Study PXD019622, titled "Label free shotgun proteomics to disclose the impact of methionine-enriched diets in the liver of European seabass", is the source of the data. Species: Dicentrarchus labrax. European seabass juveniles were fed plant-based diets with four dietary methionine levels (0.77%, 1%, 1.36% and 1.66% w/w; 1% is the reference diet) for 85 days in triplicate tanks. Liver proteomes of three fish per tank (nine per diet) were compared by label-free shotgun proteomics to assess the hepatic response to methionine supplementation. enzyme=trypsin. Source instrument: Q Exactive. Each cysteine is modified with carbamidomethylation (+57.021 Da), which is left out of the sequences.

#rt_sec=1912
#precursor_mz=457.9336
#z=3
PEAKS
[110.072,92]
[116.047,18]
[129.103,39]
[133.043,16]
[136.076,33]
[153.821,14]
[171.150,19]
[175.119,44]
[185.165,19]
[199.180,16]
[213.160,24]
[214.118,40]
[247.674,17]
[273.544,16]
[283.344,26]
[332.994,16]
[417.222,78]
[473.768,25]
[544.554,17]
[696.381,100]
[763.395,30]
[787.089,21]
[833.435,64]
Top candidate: GGVVLIHGEVVHR (90%)
Calculated monoisotopic mass: 1370.7783 Da
Backbone bonds with an ion: 5 of 12
Stretches of unproven order: G1-V3, V4-L5, G8-H12
Matched peaks: 175.12 = y1, 696.38 = y6, 833.44 = y7, 417.22 = y7²⁺, 473.77 = y8²⁺, 214.12 = b3, 185.17 = VL-CO internal, 213.16 = VL internal, 110.07 = imm(H)